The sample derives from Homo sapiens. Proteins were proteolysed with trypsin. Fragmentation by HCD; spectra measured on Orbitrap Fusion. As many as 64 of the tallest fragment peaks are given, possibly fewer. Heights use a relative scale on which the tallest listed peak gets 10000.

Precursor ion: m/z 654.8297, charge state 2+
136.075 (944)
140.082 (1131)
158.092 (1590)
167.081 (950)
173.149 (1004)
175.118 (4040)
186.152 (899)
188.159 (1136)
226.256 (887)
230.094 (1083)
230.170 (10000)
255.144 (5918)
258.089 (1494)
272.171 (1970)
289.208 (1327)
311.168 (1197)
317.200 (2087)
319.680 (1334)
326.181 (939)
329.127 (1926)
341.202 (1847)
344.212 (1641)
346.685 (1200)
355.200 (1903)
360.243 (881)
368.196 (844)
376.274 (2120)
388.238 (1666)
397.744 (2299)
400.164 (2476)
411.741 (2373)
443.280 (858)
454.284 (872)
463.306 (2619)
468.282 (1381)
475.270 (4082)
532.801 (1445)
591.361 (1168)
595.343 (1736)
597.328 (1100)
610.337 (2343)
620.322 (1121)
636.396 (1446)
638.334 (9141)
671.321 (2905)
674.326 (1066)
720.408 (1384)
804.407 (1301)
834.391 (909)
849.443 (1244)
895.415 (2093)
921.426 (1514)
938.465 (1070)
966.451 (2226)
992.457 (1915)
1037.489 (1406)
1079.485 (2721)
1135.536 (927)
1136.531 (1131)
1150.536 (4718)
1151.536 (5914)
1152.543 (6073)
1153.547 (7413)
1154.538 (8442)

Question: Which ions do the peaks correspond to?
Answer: {"y1": 175.118, "y2": 272.171, "y6": 671.321, "y7": 834.391, "y8": 921.426, "y9": 992.457, "b1": 317.200, "b2": 388.238, "b3": 475.270, "b4": 638.334, "b6": 895.415, "b7": 966.451, "b8": 1037.489, "y1-NH3": 158.092, "y2-NH3": 255.144, "y3-NH3": 326.181, "b4-H2O": 620.322, "a1": 289.208, "a2": 360.243, "a4": 610.337, "internal PC(+57.02)A": 329.127, "internal PC(+57.02)AA": 400.164, "imm. Y": 136.075, "tag ion": 230.170}

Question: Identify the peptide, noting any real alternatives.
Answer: (+229.16)-SASYPC(+57.02)AAPR, probability 0.99

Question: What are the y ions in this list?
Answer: y1, y2, y6, y7, y8 and y9.

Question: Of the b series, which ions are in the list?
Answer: b1, b2, b3, b4, b6, b7 and b8.

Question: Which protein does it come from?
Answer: Autophagy-related protein 9A (ATG9A, Q7Z3C6), residues 759 to 768.